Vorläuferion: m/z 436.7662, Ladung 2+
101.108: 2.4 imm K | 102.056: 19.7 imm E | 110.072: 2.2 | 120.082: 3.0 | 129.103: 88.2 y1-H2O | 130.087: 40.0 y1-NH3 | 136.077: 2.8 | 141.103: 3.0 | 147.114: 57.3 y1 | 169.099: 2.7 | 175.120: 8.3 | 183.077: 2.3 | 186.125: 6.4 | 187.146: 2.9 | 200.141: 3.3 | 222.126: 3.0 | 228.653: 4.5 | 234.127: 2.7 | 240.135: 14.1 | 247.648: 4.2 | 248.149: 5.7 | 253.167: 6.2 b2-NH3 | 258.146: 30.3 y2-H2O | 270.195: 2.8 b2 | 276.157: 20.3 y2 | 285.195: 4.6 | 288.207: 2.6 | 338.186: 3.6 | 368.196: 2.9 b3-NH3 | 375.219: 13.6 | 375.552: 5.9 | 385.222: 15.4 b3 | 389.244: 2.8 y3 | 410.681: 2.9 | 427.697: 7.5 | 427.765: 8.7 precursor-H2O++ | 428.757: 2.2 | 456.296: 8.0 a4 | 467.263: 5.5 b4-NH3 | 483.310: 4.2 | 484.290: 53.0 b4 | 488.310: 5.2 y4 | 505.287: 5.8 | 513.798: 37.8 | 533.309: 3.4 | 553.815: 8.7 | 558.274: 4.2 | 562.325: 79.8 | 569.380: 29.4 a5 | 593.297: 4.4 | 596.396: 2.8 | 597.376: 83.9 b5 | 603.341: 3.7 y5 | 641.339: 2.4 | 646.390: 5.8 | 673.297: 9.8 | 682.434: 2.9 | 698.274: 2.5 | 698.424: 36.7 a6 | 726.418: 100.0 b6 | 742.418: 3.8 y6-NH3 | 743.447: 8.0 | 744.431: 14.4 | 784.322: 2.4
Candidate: LRDVIEK
Est. probability: 0.95
PTMs: none; Formula: C38H69N11O12; Theoretical neutral mass: 871.5127 Da; Error: +5.9 ppm; Share of listed intensity explained: 67%; Bonds covered: 5 of 6

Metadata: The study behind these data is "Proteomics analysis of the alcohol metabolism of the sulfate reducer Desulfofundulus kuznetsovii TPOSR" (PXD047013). This one is from Desulfofundulus sp. TPOSR. The proteins underwent trypsin digestion. These are HCD spectra acquired on Orbitrap Exploris 480.